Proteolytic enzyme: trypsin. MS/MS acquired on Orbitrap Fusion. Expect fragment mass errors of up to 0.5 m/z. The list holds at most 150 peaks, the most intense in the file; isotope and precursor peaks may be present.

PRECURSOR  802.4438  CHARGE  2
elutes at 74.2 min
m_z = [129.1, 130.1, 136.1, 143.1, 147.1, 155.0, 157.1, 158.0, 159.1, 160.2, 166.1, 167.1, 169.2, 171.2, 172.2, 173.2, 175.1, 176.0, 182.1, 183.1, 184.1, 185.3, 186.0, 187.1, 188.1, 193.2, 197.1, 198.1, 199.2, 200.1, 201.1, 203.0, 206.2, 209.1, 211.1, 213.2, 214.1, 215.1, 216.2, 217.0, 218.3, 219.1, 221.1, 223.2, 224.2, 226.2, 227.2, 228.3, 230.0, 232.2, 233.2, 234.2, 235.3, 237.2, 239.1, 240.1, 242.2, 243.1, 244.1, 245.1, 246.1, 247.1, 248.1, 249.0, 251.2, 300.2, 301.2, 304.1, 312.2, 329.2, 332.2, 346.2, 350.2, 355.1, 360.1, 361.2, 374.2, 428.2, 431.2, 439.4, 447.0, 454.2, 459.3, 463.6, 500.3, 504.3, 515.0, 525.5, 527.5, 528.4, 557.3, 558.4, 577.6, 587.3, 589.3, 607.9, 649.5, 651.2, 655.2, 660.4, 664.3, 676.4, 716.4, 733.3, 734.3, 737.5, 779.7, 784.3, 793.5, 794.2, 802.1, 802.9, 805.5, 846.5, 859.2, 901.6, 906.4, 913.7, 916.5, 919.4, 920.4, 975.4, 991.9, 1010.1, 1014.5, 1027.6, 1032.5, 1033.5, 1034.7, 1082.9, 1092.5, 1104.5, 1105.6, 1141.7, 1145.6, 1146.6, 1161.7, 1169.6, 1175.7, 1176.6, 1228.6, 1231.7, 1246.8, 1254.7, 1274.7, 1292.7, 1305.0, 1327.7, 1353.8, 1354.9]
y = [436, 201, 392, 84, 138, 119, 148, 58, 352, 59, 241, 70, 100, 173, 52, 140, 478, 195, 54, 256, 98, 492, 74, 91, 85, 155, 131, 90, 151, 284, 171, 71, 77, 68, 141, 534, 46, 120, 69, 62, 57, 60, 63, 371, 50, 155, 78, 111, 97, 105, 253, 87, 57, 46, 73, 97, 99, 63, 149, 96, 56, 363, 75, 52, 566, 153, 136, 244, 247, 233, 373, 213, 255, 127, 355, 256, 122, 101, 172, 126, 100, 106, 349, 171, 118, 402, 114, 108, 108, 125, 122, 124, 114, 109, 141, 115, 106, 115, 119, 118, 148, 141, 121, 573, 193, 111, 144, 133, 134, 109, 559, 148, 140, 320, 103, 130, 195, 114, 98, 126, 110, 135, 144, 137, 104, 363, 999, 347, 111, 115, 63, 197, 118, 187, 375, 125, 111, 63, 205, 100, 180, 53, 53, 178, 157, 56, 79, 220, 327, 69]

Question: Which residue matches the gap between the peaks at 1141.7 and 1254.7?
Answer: The peaks are 113.0 apart, matching leucine or isoleucine (L/I) with residue mass 113.1.

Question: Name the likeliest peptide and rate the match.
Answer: HLVLNPIIDIDGER
P(correct): 99%

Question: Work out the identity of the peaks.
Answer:
251.2 b2
175.1 y1
332.2 b3-H2O
223.2 a2
1027.6 y9
1353.8 y12
361.2 y3
350.2 b3
233.2 b2-H2O
304.1 y2
1141.7 y10
1254.7 y11
157.1 y1-H2O
589.3 y5
793.5 parent-H2O^2
1354.9 y12 13C

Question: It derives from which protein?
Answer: SnoaL-like domain-containing protein (MSMEG_1581, A0QSS2), residues 71 to 84.